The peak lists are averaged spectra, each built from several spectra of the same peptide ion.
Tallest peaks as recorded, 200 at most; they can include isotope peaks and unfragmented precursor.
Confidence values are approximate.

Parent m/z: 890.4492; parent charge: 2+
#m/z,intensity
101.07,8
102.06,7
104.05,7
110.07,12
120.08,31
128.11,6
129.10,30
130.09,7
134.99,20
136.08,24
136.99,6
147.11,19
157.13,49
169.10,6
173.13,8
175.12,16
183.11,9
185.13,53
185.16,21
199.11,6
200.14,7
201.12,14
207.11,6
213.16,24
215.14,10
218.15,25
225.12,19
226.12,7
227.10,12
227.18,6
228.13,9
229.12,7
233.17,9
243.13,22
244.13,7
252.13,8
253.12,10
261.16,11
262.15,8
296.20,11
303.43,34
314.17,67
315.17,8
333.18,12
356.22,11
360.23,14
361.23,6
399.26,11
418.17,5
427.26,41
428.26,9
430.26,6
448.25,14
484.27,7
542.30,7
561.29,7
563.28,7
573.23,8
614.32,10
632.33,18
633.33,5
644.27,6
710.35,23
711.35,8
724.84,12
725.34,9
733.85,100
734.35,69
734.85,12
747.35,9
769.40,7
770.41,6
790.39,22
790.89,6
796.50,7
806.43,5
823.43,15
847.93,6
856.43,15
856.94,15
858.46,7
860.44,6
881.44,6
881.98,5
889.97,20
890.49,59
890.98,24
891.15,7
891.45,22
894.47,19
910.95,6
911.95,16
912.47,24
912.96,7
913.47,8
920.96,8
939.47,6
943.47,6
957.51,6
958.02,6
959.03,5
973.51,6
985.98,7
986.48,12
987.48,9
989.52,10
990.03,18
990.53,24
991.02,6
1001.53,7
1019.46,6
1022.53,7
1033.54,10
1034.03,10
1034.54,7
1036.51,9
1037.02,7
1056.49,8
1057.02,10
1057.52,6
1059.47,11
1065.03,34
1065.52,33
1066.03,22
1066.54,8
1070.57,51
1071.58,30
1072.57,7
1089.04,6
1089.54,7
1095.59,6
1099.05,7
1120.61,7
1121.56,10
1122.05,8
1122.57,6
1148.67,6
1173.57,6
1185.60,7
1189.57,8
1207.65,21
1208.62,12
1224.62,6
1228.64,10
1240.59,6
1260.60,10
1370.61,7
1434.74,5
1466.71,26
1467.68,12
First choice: LSLPE[Dioxidation]WQAIFDSVSR
Probability: 99%
Mods: dioxidation on E5
Molecular formula: C80H122N20O26
Explained intensity: 24%
Bond coverage: 11 of 14
Ion assignments: y1 = 175.12, y2 = 262.15, y4 = 448.25, y5 = 563.28, y6 = 710.35, y7 = 823.43, y8 = 894.47, y9 = 1022.53, y10 = 1208.62, y12 = 1466.71, y12++ = 733.85, y13++ = 790.39, b2 = 201.12, y12-H2O++ = 724.84, b2-H2O = 183.11, b3-H2O = 296.20, b8-H2O = 939.47, a2 = 173.13, precursor-H2O++ = 881.44, PE[Dioxidation]WQ internal = 573.23, PE[Dioxidation]WQA internal = 644.27, Q immonium = 101.07, F immonium = 120.08, y6 M+1 = 711.35, y12-H2O++ M+1 = 725.34, y12++ M+1 = 734.35, y12++ M+2 = 734.85, y13++ M+1 = 790.89

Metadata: The sample was taken from Escherichia coli. How were the ions fragmented? By HCD.